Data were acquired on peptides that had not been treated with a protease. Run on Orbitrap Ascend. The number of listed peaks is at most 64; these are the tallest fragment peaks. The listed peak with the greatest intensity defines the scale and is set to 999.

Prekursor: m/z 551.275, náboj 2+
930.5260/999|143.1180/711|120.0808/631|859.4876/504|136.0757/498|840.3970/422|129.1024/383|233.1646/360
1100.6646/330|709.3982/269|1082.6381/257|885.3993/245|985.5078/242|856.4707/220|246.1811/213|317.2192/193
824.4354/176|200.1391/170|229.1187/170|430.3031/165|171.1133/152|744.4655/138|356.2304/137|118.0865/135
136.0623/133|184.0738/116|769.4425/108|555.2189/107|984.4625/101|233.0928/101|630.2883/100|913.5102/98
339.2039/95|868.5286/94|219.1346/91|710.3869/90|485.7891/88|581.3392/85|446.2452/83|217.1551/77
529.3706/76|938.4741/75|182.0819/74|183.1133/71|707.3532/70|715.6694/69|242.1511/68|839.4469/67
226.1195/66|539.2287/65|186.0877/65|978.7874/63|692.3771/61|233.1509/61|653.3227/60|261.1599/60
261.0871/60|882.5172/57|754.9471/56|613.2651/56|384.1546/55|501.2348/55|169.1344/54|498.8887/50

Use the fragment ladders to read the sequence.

With a charge of 2+, the precursor at m/z 551.275 amounts to 1100.535 Da as a neutral molecule.

y series, read from the C-terminus, beginning at water plus a proton (19.018):
y1 118.0865: +99.0687 = V
y2 217.1551: +99.0686 = V
y 710.3869: +493.2318 = a stretch that the mass alone does not identify
y 824.4354: +114.0485 = N
y 938.4741: +114.0387 = N
MH+ - last y ion: 163.07 = Y

b ladder (N-terminus first), start = proton (1.007):
b 539.2287: +538.2214 = a stretch that the mass alone does not identify
b 885.3993: +346.1706 = a stretch that the mass alone does not identify
b 984.4625: +99.0632 = V
Between the last b ion and the whole peptide (MH+ - H2O): 99.07 = V

From b 539.2287, y 710.3869 and the neutral mass: 147.07 = F

That gives YNNF[346.1706]VV; these steps do not settle the rest.

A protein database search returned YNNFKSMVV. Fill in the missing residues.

346.1706 Da is KSM, whose residues add up to 346.167.
Its calculated mass is 1100.532 Da, and the precursor gives 1100.535.

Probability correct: 99%
Assigned peaks: {"118.09": "y1", "120.08": "immonium F", "136.08": "immonium Y", "217.16": "y2", "261.09": "b2-NH3", "446.25": "int KSMV", "539.23": "b4", "692.38": "y6-H2O", "710.39": "y6", "824.44": "y7", "885.40": "b7", "938.47": "y8", "984.46": "b8"}
Likely interfering peptide: GLADNTVIAKV [z=2] - b2 171.11, b3 242.15, y2 246.18, y3 317.22, y4 430.30, y5 529.37, y7 744.47, y8 859.49, y9 930.53